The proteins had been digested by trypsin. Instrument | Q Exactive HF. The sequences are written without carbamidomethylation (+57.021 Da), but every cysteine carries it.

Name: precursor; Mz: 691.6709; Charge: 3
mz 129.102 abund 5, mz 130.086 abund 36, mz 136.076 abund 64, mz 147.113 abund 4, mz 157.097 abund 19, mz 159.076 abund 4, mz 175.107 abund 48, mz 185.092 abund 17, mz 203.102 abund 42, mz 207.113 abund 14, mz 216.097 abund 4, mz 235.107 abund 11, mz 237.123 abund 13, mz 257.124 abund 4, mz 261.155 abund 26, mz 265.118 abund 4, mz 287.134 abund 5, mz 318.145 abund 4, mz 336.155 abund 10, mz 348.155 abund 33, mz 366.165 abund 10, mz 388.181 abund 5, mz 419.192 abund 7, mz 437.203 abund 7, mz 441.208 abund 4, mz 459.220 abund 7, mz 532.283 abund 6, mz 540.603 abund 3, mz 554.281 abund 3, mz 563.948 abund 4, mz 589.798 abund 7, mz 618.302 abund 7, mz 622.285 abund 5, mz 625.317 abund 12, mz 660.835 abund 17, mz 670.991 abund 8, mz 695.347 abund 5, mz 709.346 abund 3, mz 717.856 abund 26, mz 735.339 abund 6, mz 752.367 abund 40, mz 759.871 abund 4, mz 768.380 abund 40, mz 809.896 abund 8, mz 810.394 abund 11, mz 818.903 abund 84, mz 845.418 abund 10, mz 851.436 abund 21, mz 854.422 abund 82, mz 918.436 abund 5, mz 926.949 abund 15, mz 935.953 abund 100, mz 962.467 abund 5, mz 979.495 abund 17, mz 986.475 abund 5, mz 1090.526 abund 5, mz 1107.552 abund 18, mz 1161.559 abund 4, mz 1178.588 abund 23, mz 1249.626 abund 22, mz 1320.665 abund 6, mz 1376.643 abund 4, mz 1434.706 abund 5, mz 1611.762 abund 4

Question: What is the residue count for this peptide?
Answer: 19 amino acid residues.

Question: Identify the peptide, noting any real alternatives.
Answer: TTYATTNAAAQQVGYRDNK
Conf.: 0.99
Competing matches: -

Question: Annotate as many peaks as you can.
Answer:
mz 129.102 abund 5 [y1-H2O], mz 130.086 abund 36 [y1-NH3], mz 136.076 abund 64 [imm Y], mz 147.113 abund 4 [y1], mz 157.097 abund 19 [int. VG], mz 159.076 abund 4 [?], mz 175.107 abund 48 [a2], mz 185.092 abund 17 [b2-H2O], mz 203.102 abund 42 [b2], mz 207.113 abund 14 [int. YA-CO], mz 216.097 abund 4 [int. TN], mz 235.107 abund 11 [int. YA], mz 237.123 abund 13 [int. TY-CO], mz 257.124 abund 4 [int. QQ], mz 261.155 abund 26 [y2], mz 265.118 abund 4 [int. TY], mz 287.134 abund 5 [int. TNA], mz 318.145 abund 4 [int. TYA-H2O], mz 336.155 abund 10 [int. TYA], mz 348.155 abund 33 [b3-H2O], mz 366.165 abund 10 [b3], mz 388.181 abund 5 [int. ATTN], mz 419.192 abund 7 [b4-H2O], mz 437.203 abund 7 [b4], mz 441.208 abund 4 [?], mz 459.220 abund 7 [?], mz 532.283 abund 6 [y4], mz 540.603 abund 3 [?], mz 554.281 abund 3 [y9²⁺], mz 563.948 abund 4 [?], mz 589.798 abund 7 [y10²⁺], mz 618.302 abund 7 [?], mz 622.285 abund 5 [?], mz 625.317 abund 12 [y11²⁺], mz 660.835 abund 17 [y12²⁺], mz 670.991 abund 8 [?], mz 695.347 abund 5 [y5], mz 709.346 abund 3 [y13-NH3²⁺], mz 717.856 abund 26 [y13²⁺], mz 735.339 abund 6 [?], mz 752.367 abund 40 [y6], mz 759.871 abund 4 [y14-NH3²⁺], mz 768.380 abund 40 [y14²⁺], mz 809.896 abund 8 [y15-H2O²⁺], mz 810.394 abund 11 [y15-NH3²⁺], mz 818.903 abund 84 [y15²⁺], mz 845.418 abund 10 [y16-H2O²⁺], mz 851.436 abund 21 [y7], mz 854.422 abund 82 [y16²⁺], mz 918.436 abund 5 [?], mz 926.949 abund 15 [y17-H2O²⁺], mz 935.953 abund 100 [y17²⁺], mz 962.467 abund 5 [y8-NH3], mz 979.495 abund 17 [y8], mz 986.475 abund 5 [y18²⁺], mz 1090.526 abund 5 [y9-NH3], mz 1107.552 abund 18 [y9], mz 1161.559 abund 4 [y10-NH3], mz 1178.588 abund 23 [y10], mz 1249.626 abund 22 [y11], mz 1320.665 abund 6 [y12], mz 1376.643 abund 4 [?], mz 1434.706 abund 5 [y13], mz 1611.762 abund 4 [?]